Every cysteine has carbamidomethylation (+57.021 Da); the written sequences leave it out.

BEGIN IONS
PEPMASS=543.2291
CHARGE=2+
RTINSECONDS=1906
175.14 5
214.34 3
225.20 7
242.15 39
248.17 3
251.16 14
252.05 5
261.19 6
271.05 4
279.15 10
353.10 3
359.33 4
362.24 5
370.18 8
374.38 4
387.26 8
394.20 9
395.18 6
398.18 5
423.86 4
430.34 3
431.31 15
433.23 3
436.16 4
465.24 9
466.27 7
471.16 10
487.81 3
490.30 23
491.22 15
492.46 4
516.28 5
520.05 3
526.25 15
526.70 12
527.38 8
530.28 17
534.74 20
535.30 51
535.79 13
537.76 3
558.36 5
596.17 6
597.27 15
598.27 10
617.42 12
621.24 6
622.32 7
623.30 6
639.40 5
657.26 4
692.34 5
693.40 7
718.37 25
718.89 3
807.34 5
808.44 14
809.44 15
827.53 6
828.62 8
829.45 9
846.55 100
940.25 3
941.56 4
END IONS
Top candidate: DYDAMGANTK (90%)
Mods: none | Chemical formula: C44H68N12O18S | Monoisotopic mass: 1084.4495 Da | Mass error: -5.4 ppm | Protein: RuvB-like helicase (AB1Y20_021979, A0AB34JHG6) | Position in protein: 279-288 | Taxon: Prymnesium parvum
Marked peaks: 490.30 [y5] | 251.16 [a2] | 279.15 [b2] | 394.20 [b3] | 465.24 [b4] | 621.24 [y6] | 261.19 [b2-H2O] | 596.17 [b5] | 692.34 [y7] | 362.24 [y3] | 807.34 [y8] | 248.17 [y2] | 433.23 [y4]

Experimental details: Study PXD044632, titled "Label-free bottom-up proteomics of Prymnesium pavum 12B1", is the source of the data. Sample: Prymnesium parvum. Sample conditions: strain: 12B1; material: lyophilized cell pellet; extract: tryptic peptides (urea/SDS lysate). Protease for the digest: trypsin. The instrument in this experiment was Orbitrap Fusion; ions were fragmented by CID. Low-resolution MS/MS; allow 0.5 m/z on fragment masses.